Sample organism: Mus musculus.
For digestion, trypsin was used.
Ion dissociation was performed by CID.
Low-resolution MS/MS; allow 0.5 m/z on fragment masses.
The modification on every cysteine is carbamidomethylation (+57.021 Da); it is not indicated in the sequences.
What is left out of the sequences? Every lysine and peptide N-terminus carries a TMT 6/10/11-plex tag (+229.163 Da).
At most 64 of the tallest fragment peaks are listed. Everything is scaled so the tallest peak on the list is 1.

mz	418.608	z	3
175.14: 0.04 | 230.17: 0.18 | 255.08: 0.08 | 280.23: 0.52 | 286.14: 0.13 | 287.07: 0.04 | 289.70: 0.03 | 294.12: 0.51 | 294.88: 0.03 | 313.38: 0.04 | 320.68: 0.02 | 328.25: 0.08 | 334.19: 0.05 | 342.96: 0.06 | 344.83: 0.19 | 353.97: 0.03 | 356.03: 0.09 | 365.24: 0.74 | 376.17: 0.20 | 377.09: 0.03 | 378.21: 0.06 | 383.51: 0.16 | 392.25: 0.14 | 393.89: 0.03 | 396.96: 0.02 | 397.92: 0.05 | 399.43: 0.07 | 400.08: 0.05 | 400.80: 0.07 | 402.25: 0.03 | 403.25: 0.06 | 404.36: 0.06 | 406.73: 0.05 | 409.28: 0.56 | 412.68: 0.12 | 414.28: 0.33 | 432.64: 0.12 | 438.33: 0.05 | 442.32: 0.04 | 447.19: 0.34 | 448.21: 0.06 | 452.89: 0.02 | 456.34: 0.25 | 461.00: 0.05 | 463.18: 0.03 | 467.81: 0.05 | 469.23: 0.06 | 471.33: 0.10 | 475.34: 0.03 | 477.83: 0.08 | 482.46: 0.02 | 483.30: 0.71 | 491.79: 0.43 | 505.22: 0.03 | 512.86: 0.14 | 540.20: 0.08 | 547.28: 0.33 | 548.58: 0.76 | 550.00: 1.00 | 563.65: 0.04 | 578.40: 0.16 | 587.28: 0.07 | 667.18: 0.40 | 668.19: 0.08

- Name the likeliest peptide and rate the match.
  KPVQAPR
Chance of being right: 0.99
Runners-up: n/a

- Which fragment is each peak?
  175.14,y1
255.08,y2-NH3
286.14,y5^2
294.12,b1^2
392.25,b3^2
412.68,p-H2O^3
456.34,b4^2
471.33,y4
491.79,b5^2
667.18,y6
668.19,y6 isotope

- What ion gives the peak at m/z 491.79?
  Ion: b5^2. m/z: 491.79. Corresponds to the first 5 residues (KPVQA), charge 2+.

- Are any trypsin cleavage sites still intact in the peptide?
  The peptide contains none.